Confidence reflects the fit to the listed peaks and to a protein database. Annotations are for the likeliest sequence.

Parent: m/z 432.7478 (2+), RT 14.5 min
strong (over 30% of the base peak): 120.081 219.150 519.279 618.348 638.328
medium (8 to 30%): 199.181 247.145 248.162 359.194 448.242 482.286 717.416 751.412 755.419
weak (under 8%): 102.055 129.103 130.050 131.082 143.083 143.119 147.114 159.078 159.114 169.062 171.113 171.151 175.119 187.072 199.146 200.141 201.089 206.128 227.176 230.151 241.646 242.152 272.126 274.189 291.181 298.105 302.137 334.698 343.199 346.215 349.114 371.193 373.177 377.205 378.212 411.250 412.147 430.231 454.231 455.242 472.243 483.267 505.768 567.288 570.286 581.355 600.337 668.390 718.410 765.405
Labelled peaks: immonium E at 102.055 | immonium F at 120.081 | y1-18 at 129.103 | internal AA at 143.083 | internal VA-28 at 143.119 | y1 at 147.114 | internal VA at 171.113 | internal VV-28 at 171.151 | internal VV at 199.146 | internal AE at 201.089 | a2 at 219.150 | y2-18 at 230.151 | internal VAA at 242.152 | b2 at 247.145 | y2 at 248.162 | internal AAE at 272.126 | internal AET at 302.137 | b3 at 346.215 | y3-18 at 359.194 | internal VAAE at 371.193 | y3 at 377.205 | y4-18 at 430.231 | y4 at 448.242 | y5 at 519.279 | y6-18 at 600.337 | y6 at 618.348 | y7 at 717.416
Call: FVVAAETK, probability 99%
Mods: none
Molecular formula: C40H65N9O12
Monoisotopic mass: 863.4753 Da
Bonds covered: 7 of 7
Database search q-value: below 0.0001
Precursor neutral mass: 863.481 Da
Probably mixed in: EGENISSVAHVR [z=3] - y1 at 175.119 | b2 at 187.072 | y2 at 274.189 | y3 at 411.250 | y4 at 482.286 | y5 at 581.355 | y6 at 668.390 | y7 at 755.419

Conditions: Organisms in this study: Nitratidesulfovibrio vulgaris str. Hildenborough and Methanococcus maripaludis S2. Proteolytic enzyme: trypsin. Measured on Orbitrap Exploris 480 (HCD).